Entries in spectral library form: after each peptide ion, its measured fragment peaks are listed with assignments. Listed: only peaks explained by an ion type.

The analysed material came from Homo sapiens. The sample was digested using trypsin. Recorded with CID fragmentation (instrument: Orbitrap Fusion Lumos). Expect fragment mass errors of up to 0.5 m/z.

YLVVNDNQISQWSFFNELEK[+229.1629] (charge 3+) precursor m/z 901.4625
376.19 -> I=633 = b3 or y1
487.29 -> I=119 = y2-H2O
505.33 -> I=877 = y2
506.21 -> I=189 = y2 isotope
618.35 -> I=519 = y3
619.37 -> I=135 = y3 isotope
715.03 -> I=319 = y9++
747.42 -> I=118 = y4
779.09 -> I=142 = y10++
813.57 -> I=220 = y11-H2O++
822.31 -> I=385 = y11++
839.10 -> I=156 = b14-H2O++
861.50 -> I=320 = y5
879.14 -> I=133 = y12++
921.59 -> I=121 = b15++
978.43 -> I=121 = b16++
1008.53 -> I=231 = y6
1043.21 -> I=999 = b17++
1057.63 -> I=119 = y15++
1059.59 -> I=679 = b9
1060.54 -> I=336 = b9 isotope
1099.73 -> I=346 = b18++
1146.60 -> I=151 = b10
1155.76 -> I=309 = y7
1242.73 -> I=125 = y8
1274.57 -> I=224 = b11
1275.58 -> I=186 = b11 isotope
1460.77 -> I=211 = b12
Certainty: firm

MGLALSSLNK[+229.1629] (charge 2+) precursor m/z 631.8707
302.12 -> I=80 = b3
373.10 -> I=147 = b4
376.24 -> I=377 = y1
458.22 -> I=197 = a5
481.32 -> I=85 = y7++
486.25 -> I=299 = b5
487.25 -> I=55 = b5 isotope
490.29 -> I=999 = y2
491.26 -> I=111 = y2 isotope
538.02 -> I=71 = y8++
555.28 -> I=124 = b6-H2O
566.51 -> I=61 = y9++
573.22 -> I=114 = b6
603.38 -> I=363 = y3
604.36 -> I=112 = y3 isotope
622.79 -> I=231 = precursor-H2O++
642.29 -> I=94 = b7-H2O
660.29 -> I=92 = b7
690.39 -> I=565 = y4
691.31 -> I=119 = y4 isotope
745.41 -> I=54 = a8
755.32 -> I=210 = b8-H2O
756.41 -> I=118 = b8-H2O isotope
773.42 -> I=193 = b8
777.40 -> I=965 = y5
778.40 -> I=249 = y5 isotope
869.44 -> I=59 = b9-H2O
887.44 -> I=99 = b9
890.46 -> I=277 = y6
891.41 -> I=83 = y6 isotope
961.57 -> I=57 = y7
Certainty: firm

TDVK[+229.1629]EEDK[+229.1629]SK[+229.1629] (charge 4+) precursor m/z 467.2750
217.05 -> I=117 = b2
316.14 -> I=65 = b3
337.36 -> I=311 = b4++
376.21 -> I=110 = y1
401.64 -> I=125 = b5++
410.94 -> I=728 = y3++
457.35 -> I=220 = b6-H2O++
517.99 -> I=999 = y7+++
523.99 -> I=143 = b7++ or y5-H2O++
532.77 -> I=414 = y5++
550.98 -> I=470 = y8+++
597.36 -> I=295 = y6++
673.39 -> I=40 = b4
Certainty: firm

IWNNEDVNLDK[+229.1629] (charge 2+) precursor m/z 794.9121
300.11 -> I=105 = b2
376.26 -> I=458 = y1
473.29 -> I=62 = y2-H2O
491.29 -> I=649 = y2
528.15 -> I=58 = b4
604.39 -> I=241 = y3
636.31 -> I=399 = y9-H2O++
645.29 -> I=157 = y9++
657.28 -> I=112 = b5
701.47 -> I=107 = y4-NH3
718.45 -> I=999 = y4
719.46 -> I=170 = y4 isotope
738.28 -> I=131 = y10++
755.26 -> I=108 = b6-NH3
786.18 -> I=283 = precursor-H2O++
817.50 -> I=249 = y5
854.35 -> I=263 = b7-NH3
855.32 -> I=100 = b7-NH3 isotope
871.41 -> I=192 = b7
932.59 -> I=438 = y6
933.50 -> I=97 = y6 isotope
985.56 -> I=85 = b8
1061.62 -> I=143 = y7
1062.67 -> I=67 = y7 isotope
1081.50 -> I=169 = b9-NH3
1098.52 -> I=130 = b9
1099.56 -> I=61 = b9 isotope
1175.66 -> I=231 = y8
1213.62 -> I=220 = b10
1289.63 -> I=194 = y9
1290.73 -> I=116 = y9 isotope
Certainty: firm

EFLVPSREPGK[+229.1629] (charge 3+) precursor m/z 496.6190
277.12 -> I=182 = b2
372.14 -> I=544 = b3-H2O
373.12 -> I=140 = b3-H2O isotope
376.25 -> I=688 = y1
377.28 -> I=143 = y1 isotope
390.09 -> I=390 = b3
408.29 -> I=171 = y5++
433.40 -> I=214 = y2
489.23 -> I=661 = b4
500.51 -> I=916 = y7++
530.40 -> I=999 = y3
549.76 -> I=796 = y8++
606.44 -> I=712 = y9++
641.30 -> I=192 = y4-H2O
659.37 -> I=188 = y4
Certainty: firm

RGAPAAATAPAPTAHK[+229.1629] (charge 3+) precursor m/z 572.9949
343.34 -> I=157 = y4++
375.20 -> I=999 = y9+++ or b9-H2O++
391.66 -> I=623 = y5++
453.36 -> I=198 = b5
475.74 -> I=745 = y7++
511.27 -> I=116 = y8++
513.31 -> I=921 = y2
602.83 -> I=141 = b14++
696.42 -> I=117 = b8
767.43 -> I=453 = b9
782.30 -> I=710 = y5
935.53 -> I=414 = b11
950.54 -> I=119 = y7
Certainty: firm